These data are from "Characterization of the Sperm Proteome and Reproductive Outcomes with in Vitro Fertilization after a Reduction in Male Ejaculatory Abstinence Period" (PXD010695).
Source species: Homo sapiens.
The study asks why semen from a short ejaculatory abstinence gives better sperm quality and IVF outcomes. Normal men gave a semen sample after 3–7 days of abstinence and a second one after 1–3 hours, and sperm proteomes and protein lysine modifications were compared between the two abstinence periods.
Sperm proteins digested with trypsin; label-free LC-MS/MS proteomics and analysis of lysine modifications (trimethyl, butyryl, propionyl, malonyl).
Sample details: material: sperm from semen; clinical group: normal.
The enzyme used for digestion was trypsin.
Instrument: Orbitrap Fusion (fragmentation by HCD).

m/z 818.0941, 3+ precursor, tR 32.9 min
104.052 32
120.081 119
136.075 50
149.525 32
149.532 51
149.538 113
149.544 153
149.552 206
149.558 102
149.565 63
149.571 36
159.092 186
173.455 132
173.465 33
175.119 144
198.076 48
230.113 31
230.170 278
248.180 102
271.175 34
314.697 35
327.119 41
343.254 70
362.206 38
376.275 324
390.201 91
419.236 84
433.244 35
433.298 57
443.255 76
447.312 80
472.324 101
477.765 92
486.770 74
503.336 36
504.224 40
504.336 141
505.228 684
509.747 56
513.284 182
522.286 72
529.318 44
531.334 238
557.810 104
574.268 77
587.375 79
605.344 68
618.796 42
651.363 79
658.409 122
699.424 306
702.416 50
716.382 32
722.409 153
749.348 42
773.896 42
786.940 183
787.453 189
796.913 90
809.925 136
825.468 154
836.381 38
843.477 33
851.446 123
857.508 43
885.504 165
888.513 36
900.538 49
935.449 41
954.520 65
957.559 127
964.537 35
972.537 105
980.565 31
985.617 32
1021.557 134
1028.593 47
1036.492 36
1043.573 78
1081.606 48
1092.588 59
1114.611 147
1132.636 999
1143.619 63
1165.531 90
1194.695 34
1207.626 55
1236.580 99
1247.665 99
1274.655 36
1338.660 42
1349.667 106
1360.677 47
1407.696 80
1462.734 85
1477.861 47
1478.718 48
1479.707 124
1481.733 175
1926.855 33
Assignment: [TMT6plex]-TSLPAWSAAMDAGLEAM[Oxidation]QK[TMT6plex] - confident
Mods: a TMT 6/10/11-plex tag on the N-terminus, oxidation on M17 and a TMT 6/10/11-plex tag on K19; Molecular formula: C101[13C]8H176N24[15N]2O33S2; Theoretical neutral mass: 2451.2544 Da; Share of listed intensity explained: 35%; Bond coverage: 14 of 18; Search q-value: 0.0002; From protein: Triokinase/FMN cyclase (TKFC, Q3LXA3); Protein positions: 466-484; Residues the ladder does not order: T1-L3, P4-A5, A16-M17
Assignments: 376.275 = y1, 699.424 = b5, 230.170 = intact tag, 531.334 = b3, 787.453 = y5-CH4SO, 159.092 = immonium W, 885.504 = b6, 722.409 = y4, 1114.611 = b9, 504.336 = y2, 1021.557 = y7, 957.559 = y7-CH4SO, 851.446 = y5, 658.409 = y4-CH4SO, 972.537 = b7, 1462.734 = y12-H2O, 587.375 = y3-CH4SO, 1043.573 = b8, 954.520 = b7-H2O, 1143.619 = y9-CH4SO, 1092.588 = y8, 1207.626 = y9, 900.538 = y6-CH4SO, 1028.593 = y8-CH4SO, 1360.677 = b11, 857.508 = a6, 1338.660 = y10, 503.336 = a3, 1274.655 = y10-CH4SO, 964.537 = y6, 104.052 = immonium M, 230.113 = int. SAA